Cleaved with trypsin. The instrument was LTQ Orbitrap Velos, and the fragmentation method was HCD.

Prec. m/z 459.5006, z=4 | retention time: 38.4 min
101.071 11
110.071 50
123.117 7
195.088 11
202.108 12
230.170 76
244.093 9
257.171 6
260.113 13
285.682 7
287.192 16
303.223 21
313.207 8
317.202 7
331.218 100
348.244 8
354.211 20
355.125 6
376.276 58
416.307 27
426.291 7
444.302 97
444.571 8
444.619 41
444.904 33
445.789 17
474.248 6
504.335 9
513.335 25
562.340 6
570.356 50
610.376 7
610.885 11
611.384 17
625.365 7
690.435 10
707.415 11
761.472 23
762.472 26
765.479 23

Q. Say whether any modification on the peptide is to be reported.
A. Yes. Present: a TMT 6/10/11-plex tag on the N-terminus and a TMT 6/10/11-plex tag on K12.

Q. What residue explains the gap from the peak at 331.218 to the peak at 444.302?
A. The spacing of 113.084 matches leucine or isoleucine (L/I), whose residue mass is 113.084.

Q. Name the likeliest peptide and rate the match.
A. {"(tmt)-TIPSQDQEHGHK(tmt)": 0.99}

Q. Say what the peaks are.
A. 101.071 immonium Q, 110.071 immonium H, 195.088 HG internal, 230.170 intact tag, 244.093 QD internal, 257.171 y2++, 285.682 y3++, 303.223 a1, 331.218 b1, 354.211 y4++, 376.276 y1, 416.307 a2, 426.291 b2-H2O, 444.302 b2, 474.248 y6-NH3++, 513.335 y2, 570.356 y3, 610.376 b4-H2O, 707.415 y4